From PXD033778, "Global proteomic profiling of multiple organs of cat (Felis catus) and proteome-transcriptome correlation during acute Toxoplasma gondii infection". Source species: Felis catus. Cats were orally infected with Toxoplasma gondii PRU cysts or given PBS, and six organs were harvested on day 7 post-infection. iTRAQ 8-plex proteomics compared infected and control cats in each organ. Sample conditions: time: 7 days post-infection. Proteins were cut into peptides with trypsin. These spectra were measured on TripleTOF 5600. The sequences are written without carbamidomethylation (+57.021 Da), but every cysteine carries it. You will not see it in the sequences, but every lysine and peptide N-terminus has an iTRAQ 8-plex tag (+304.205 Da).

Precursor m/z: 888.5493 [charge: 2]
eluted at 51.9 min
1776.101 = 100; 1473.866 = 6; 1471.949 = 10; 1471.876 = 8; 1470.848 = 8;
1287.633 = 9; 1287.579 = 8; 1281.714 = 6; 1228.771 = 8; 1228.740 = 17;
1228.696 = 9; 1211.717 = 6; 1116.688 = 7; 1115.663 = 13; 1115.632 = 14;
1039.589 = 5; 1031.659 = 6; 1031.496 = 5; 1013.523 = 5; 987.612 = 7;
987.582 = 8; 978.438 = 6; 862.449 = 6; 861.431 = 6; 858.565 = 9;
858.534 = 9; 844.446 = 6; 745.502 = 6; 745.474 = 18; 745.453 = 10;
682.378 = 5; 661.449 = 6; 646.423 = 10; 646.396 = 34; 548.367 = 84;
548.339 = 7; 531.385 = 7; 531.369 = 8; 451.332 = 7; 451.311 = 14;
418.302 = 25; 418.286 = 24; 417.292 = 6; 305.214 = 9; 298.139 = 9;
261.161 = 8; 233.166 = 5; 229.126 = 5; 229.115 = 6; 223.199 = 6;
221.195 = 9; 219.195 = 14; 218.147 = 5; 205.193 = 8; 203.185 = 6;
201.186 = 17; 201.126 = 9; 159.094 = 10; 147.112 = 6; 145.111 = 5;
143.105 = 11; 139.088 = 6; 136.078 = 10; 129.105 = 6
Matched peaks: y(1) at 451.311 | y(2) at 548.367 | y(3) at 661.449 | y(6) at 1031.659 | b(1) at 418.302 | b(2) at 531.385 | b(3) at 646.396 | b(4) at 745.474 | b(5) at 858.565 | b(6) at 987.612 | b(7) at 1115.663 | b(8) at 1228.740 | y(8)-17 at 1228.696 | b(8)-17 at 1211.717 | precursor at 1776.101 | tag ion at 305.214
First choice: ILDVLEQIPK - almost certain, 99%
Modifications: only the fixed ones
Molecular formula: C68[13C]14H142N18[15N]2O22
Calculated mass: 1775.1018 Da
Precursor mass error: -10.0 ppm
Share of listed intensity explained: 49%
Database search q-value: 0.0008
Neutral mass: 1775.084 Da
Order taken from the database: none